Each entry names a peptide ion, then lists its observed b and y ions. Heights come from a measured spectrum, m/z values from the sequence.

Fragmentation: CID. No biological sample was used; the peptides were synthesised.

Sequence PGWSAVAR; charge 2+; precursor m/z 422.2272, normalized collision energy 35
155.081 25 b2
175.119 7 y1
246.156 12 y2
341.161 39 b3
345.224 41 y3
416.262 41 y4
428.193 8 b4
499.230 7 b5
503.294 100 y5
598.298 5 b6
669.336 4 b7
689.373 78 y6
746.394 72 y7

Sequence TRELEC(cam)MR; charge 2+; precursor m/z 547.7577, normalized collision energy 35
175.119 27 y1
258.156 16 b2
306.159 9 y2
315.166 2 b5++
387.199 18 b3
395.182 7 b6++
419.183 7 y6++
460.702 7 b7++
466.190 100 y3
497.234 29 y7++
500.283 27 b4
595.233 33 y4
629.325 96 b5
708.317 60 y5
789.356 36 b6
837.359 93 y6
920.396 51 b7

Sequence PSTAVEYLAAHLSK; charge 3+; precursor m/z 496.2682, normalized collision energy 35
185.092 6 b2
234.145 8 y2
242.648 3 y4++
278.166 4 y5++
286.140 2 b3
313.685 12 y6++
347.229 8 y3
357.177 5 b4
370.227 17 y7++
451.758 20 y8++
456.245 8 b5
484.288 100 y4
516.280 8 y9++
555.325 41 y5
565.814 19 y10++
570.788 12 b11++
585.288 33 b6
601.332 21 y11++
626.362 100 y6
627.330 35 b12++
651.856 80 y12++
670.846 7 b13++
695.372 84 y13++
739.446 22 y7
748.351 49 b7
861.435 8 b8
902.509 10 y8
932.472 3 b9
1003.509 2 b10
1031.552 4 y9

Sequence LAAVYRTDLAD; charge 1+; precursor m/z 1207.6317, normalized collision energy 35
674.398 8 b6
690.342 2 y6
775.446 4 b7
853.405 2 y7
890.473 100 b8
952.473 2 y8
1003.557 21 b9
1023.511 4 y9
1074.594 60 b10
1094.548 1 y10

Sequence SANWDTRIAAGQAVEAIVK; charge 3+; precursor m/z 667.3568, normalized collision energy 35
246.181 8 y2
273.119 3 b3
329.710 1 y6++
359.265 6 y3
416.191 8 b7++
429.258 9 y8++
430.302 16 y4
457.769 10 y9++
459.199 15 b4
472.733 9 b8++
493.287 11 y10++
508.251 38 b9++
528.806 12 y11++
543.770 47 b10++
559.345 28 y5
572.281 26 b11++
574.226 8 b5
585.348 8 y12++
636.310 64 b12++
658.413 100 y6
675.273 1 b6
713.922 9 y14++
721.363 23 b14++
729.451 50 y7
771.436 40 y15++
785.884 23 b15++
821.403 17 b16++
831.374 8 b7
857.509 38 y8
864.476 25 y16++
877.945 17 b17++
914.531 44 y9
921.497 11 y17++
927.479 42 b18++
944.458 9 b8
957.016 2 y18++
985.568 29 y10
1015.496 12 b9
1056.605 6 y11
1086.533 12 b10
1143.554 6 b11

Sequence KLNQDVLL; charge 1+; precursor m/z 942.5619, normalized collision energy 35
356.229 4 b3
484.288 6 b4
587.340 3 y5
599.315 30 b5
698.383 61 b6
701.383 3 y6
811.467 100 b7
814.467 2 y7

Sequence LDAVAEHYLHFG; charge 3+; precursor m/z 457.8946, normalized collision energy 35
223.108 3 y2
229.118 21 b2
300.155 4 b3
360.167 2 y3
387.190 4 y6++
399.224 3 b4
450.217 2 b8++
451.711 5 y7++
470.261 1 b5
473.251 1 y4
487.230 47 y8++
536.764 19 y9++
572.283 100 y10++
575.288 6 b10++
599.304 2 b6
629.796 45 y11++
636.314 3 y5
648.822 3 b11++
773.373 1 y6

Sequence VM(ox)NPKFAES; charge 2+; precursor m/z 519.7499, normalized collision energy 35
235.092 5 y2
247.111 27 b2
361.154 15 b3
396.698 1 y7++
402.707 5 b7++
453.198 18 y4
458.207 22 b4
467.229 100 b8++
470.216 7 y8++
581.293 4 y5
586.302 4 b5
678.346 20 y6
733.370 4 b6
792.389 58 y7
804.407 21 b7
933.450 26 b8

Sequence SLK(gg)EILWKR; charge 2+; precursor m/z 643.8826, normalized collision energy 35
201.123 2 b2
303.214 23 y2
343.198 1 b5++
358.234 1 y5++
443.261 33 b3
489.293 63 y3
543.825 100 y7++
556.827 4 b8++
572.304 14 b4
600.367 14 y8++
602.377 47 y4
685.388 14 b5
715.461 39 y5
798.472 20 b6
844.504 61 y6
984.551 18 b7
1086.642 13 y7
1112.646 5 b8

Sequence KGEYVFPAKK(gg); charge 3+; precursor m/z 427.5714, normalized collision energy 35
261.156 1 y1
279.174 75 y4++
289.153 2 b5++
352.708 30 y5++
362.687 13 b6++
389.251 21 y2
411.213 1 b7++
460.288 8 y3
478.230 6 b4
557.341 100 y4
576.806 1 y9++
577.298 96 b5
704.409 4 y5
724.366 27 b6

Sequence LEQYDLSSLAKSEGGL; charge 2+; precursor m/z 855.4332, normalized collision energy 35
243.134 2 b2
246.145 3 y3
371.193 11 b3
375.187 4 y4
431.237 1 y9++
462.219 18 y5
474.753 1 y10++
531.295 1 y11++
534.256 8 b4
588.809 3 y12++
590.314 100 y6
624.827 3 b11++
649.283 23 b5
661.352 100 y7
668.343 11 b12++
670.341 2 y13++
732.864 29 b13++
734.370 68 y14++
761.375 30 b14++
762.367 47 b6
774.436 40 y8
789.886 74 b15++
798.891 11 y15++
861.468 28 y9
936.431 13 b8
948.500 86 y10
1049.515 30 b9
1061.584 31 y11
1120.552 47 b10
1176.611 30 y12
1248.647 17 b11
1335.679 12 b12
1339.674 24 y13
1464.722 20 b13
1467.733 7 y14
1521.743 3 b14

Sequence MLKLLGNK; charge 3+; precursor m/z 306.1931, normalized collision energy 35
147.113 2 y1
216.134 1 y4++
243.659 2 b4++
245.132 3 b2
300.201 19 b5++
318.177 11 y3
328.712 2 b6++
336.724 14 y6++
373.227 2 b3
393.266 100 y7++
431.261 3 y4
486.311 1 b4
544.345 4 y5

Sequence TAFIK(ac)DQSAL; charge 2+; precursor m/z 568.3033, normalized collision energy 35
203.139 7 y2
290.171 11 y3
302.179 2 b5++
320.160 12 b3
408.727 2 y7++
418.230 10 y4
423.721 6 b7++
433.245 24 b4
467.237 7 b8++
482.261 2 y8++
502.756 76 b9++
533.257 100 y5
603.350 99 b5
703.362 40 y6
718.377 14 b6
816.446 17 y7
846.436 31 b7
933.468 23 b8
963.515 1 y8
1004.505 81 b9